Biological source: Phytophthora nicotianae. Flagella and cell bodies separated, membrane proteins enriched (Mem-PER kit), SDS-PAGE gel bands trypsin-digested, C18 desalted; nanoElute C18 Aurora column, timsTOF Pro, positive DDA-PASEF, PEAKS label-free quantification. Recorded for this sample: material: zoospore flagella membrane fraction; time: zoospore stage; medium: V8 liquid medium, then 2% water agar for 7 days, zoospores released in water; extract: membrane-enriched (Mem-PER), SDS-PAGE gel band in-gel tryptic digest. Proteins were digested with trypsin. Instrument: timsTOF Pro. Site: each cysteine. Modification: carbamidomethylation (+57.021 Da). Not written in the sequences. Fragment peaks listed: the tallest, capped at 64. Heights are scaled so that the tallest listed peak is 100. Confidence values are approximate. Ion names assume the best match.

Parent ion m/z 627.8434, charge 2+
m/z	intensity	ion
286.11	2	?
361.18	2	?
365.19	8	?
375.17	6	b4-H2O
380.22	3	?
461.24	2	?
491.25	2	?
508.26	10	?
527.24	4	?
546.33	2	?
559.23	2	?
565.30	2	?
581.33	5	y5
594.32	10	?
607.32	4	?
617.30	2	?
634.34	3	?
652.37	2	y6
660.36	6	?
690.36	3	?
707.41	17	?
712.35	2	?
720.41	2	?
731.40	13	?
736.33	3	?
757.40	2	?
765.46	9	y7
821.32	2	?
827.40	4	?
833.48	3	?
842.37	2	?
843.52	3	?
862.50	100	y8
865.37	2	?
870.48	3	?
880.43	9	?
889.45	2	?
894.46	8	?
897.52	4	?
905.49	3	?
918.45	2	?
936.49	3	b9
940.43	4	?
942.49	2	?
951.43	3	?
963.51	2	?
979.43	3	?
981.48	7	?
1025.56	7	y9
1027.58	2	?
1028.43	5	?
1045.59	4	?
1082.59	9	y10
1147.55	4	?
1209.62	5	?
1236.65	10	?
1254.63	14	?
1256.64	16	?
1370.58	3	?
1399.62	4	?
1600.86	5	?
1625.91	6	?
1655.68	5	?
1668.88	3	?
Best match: ATGYPLAYVATK [almost certain]